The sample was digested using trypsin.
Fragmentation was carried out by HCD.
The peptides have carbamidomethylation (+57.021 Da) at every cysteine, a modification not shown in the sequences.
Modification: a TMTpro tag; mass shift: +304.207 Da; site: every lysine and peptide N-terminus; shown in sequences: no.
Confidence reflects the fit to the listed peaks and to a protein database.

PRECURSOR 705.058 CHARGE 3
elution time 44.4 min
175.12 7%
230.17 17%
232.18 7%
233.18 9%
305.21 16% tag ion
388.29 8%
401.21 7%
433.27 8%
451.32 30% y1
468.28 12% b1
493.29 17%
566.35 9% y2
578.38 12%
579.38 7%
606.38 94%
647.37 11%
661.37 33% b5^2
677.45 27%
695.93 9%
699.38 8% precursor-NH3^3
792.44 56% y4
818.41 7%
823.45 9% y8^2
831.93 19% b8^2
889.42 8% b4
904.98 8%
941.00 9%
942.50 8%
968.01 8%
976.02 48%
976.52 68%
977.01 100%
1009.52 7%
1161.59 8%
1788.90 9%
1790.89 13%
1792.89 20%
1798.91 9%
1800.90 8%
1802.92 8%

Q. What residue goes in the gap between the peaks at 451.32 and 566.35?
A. The peaks are 115.03 apart, matching aspartate (D) with residue mass 115.03.

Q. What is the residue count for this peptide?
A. It has 9 residues.

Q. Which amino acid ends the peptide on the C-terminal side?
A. K, that is, lysine.

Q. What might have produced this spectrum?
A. YCFNKPEDK (almost certain, 99%)

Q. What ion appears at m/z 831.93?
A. That's b8^2 at m/z 831.93, in other words the first 8 residues (YCFNKPED), charge 2+.

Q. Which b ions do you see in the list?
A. b1, b4, b5 and b8.